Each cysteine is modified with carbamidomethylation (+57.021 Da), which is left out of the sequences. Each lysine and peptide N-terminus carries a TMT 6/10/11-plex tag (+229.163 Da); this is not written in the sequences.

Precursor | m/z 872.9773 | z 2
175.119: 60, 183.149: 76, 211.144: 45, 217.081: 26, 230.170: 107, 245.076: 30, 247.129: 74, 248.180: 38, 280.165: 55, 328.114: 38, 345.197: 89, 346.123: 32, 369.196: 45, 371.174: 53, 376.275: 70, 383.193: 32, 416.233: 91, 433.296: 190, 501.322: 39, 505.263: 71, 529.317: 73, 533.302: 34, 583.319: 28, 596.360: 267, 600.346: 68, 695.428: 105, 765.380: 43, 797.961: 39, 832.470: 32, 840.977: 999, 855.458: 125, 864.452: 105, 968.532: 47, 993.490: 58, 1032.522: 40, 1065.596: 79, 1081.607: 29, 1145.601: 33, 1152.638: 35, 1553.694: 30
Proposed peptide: DAIGM(ox)EVALPLTNR
ID confidence: 0.90
Other possibilities: none in contention
Intensity explained: 48%
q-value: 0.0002
Protein match: Valine--tRNA ligase (valS, A0ABX6NJ08)
Residues: 248-261
Interpreted peaks:
* 175.119 = y1
* 230.170 = intact tag
* 345.197 = b1
* 416.233 = b2
* 501.322 = a3
* 529.317 = b3
* 583.319 = y5-NH3
* 600.346 = y5
* 840.977 = p-CH4SO 2+
* 1032.522 = b8
* 1081.607 = b9-CH4SO
* 1145.601 = b9
* 1152.638 = y11-CH4SO

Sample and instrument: Organism: Oceanidesulfovibrio marinus. Recorded for this sample: run type: fraction series; strain: CS1; material: cells. enzyme=trypsin. Instrument: Q Exactive Plus; fragmentation: HCD.